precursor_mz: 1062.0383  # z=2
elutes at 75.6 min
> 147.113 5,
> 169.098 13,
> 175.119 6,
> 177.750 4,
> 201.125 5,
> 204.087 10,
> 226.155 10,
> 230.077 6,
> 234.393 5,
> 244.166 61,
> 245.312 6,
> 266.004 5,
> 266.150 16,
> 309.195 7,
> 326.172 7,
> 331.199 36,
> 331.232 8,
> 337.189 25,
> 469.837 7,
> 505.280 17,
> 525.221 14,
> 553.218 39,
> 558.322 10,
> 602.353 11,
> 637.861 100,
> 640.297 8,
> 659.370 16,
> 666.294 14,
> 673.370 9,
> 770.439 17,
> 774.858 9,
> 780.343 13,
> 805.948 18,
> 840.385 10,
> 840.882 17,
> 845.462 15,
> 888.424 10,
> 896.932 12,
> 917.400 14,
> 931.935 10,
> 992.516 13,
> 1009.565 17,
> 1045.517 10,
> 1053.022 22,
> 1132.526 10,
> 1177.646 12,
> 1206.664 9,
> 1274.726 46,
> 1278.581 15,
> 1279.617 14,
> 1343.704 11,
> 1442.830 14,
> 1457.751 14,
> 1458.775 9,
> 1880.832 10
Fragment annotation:
y1+: 147.113
y2+: 244.166
y3+: 331.199
y5+: 558.322
y6+: 659.370
y7+: 845.462
y8+: 992.516
y10+: 1206.664
y11+: 1343.704
y12+: 1457.751
b6+: 553.218
b7+: 666.294
b8+: 780.343
b9+: 917.400
b12+: 1278.581
b15++: 840.385
b16++: 896.932
y2-H2O+: 226.155
b14-NH3++: 774.858
b16-NH3++: 888.424
b17-NH3++: 931.935
a6+: 525.221
prec-H2O++: 1053.022
int(LS): 201.125
b15++ isotope: 840.882
What it could be:
* FN[Ammonia-loss]GGGHINHTIFWTNLSPK: 70%

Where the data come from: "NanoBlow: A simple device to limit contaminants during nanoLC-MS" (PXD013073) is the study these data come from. Organism: Mus musculus. Sample conditions: material: brain tryptic digest; dose: 100 ng peptide injected. Proteins were cut into peptides with trypsin. MS instrument: Q Exactive | fragmentation: HCD.